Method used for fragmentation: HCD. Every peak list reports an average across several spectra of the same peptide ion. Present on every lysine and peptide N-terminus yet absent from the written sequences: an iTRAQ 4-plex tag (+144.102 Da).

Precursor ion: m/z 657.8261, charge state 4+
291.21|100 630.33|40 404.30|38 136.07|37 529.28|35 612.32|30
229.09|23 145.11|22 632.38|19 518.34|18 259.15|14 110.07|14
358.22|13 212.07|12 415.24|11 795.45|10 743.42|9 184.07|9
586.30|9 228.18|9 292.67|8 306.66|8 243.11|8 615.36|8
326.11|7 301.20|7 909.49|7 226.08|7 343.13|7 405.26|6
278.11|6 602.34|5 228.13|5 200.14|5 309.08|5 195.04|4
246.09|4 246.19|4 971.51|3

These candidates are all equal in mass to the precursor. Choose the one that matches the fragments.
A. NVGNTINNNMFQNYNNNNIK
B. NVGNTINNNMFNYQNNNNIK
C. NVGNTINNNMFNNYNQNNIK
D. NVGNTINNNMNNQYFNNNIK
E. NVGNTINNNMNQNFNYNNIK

Best fit: E

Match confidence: 0.99
Assignments:
136.07 imm(Y)
145.11 tag ion
200.14 int(IN-CO)
228.13 int(IN)
229.09 int(NN)
243.11 int(NQ)
246.09 int(NM)
259.15 b1
278.11 int(NY)
291.21 y1
343.13 int(NNN)
358.22 b2
404.30 y2
415.24 b3
518.34 y3
529.28 b4
602.34 a5
612.32 b5-H2O
615.36 y4-NH3
630.33 b5
632.38 y4
743.42 b6
795.45 y5
909.49 y6
971.51 b8